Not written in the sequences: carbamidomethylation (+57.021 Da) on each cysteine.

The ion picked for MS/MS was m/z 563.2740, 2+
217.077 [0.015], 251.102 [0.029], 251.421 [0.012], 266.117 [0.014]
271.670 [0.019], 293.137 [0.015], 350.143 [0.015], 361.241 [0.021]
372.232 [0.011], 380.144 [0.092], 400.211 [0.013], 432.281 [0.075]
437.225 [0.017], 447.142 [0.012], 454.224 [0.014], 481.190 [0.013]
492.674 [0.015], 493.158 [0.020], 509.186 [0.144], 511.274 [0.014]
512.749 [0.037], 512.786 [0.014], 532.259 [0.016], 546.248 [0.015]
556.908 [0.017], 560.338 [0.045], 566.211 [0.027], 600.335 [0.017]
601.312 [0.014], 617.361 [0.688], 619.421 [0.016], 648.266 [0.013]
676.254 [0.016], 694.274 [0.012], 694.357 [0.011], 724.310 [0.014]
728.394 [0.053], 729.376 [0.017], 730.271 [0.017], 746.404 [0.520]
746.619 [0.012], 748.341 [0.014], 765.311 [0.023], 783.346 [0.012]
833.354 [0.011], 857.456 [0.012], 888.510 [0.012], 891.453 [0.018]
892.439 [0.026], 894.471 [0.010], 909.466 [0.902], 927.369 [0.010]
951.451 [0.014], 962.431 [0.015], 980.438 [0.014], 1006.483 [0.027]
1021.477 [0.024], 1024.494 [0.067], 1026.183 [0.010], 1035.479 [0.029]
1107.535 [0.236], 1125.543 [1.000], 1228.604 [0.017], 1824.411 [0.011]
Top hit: TDYEGQAK(hib)K (0.90)
Elemental formula: C48H76N12O19
Calculated monoisotopic mass: 1124.5350 Da
Bonds covered: 7 of 8
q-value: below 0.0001
Organism: Mus musculus
Peak labels: prec 1125.543, y7 909.466, y5 617.361, y6 746.404, b4 509.186, b3 380.144, y3 432.281, y8 1024.494, y6-H2O 728.394, y4 560.338, y8++ 512.749, b5 566.211, y8-H2O 1006.483, y7-NH3 892.439, y2 361.241, y7-H2O 891.453, y6-NH3 729.376, y5-NH3 600.335, b6-H2O 676.254, a4 481.190

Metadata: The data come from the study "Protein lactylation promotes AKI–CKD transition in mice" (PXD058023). The specimen is from Mus musculus. Sample conditions: material: kidney. Digestion: trypsin. The spectra were recorded on timsTOF Pro. Multiply charged fragments may be listed at their singly charged m/z, since the data were charge-deconvoluted.